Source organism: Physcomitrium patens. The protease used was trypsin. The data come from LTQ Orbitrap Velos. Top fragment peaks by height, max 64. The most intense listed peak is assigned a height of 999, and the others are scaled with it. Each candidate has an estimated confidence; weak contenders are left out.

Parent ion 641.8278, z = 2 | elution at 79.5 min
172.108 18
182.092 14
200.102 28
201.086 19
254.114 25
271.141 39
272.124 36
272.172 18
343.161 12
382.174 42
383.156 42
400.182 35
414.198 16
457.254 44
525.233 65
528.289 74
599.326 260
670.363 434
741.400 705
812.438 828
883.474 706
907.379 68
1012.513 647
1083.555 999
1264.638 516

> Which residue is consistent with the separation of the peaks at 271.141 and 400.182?
The gap comes to 129.041. The residue that fits is glutamate (E), residue mass 129.043.

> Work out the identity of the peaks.
172.11 a2; 182.09 b2-H2O; 200.10 b2; 201.09 AE internal; 254.11 b3-NH3; 271.14 b3; 272.12 AAE internal; 272.17 y2; 343.16 AAEA internal; 382.17 b4-H2O; 383.16 b4-NH3; 400.18 b4; 457.25 y4; 525.23 b6-NH3; 528.29 y5; 599.33 y6; 670.36 y7; 741.40 y8; 812.44 y9; 883.47 y10; 1012.51 y11; 1083.56 y12

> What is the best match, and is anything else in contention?
QAAEAAAAAAGQPR - high, 99%

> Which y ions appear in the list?
y2, y4, y5, y6, y7, y8, y9, y10, y11 and y12.

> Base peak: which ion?
The ion y12 gives the peak at m/z 1083.555; it corresponds to the last 12 residues (AEAAAAAAGQPR), charge 1+.

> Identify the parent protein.
Uncharacterized protein (LOC112295324, A0A7I4BGU7), residues 356 to 369; number of other genes with the same peptide: 1.

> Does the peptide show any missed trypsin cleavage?
None present.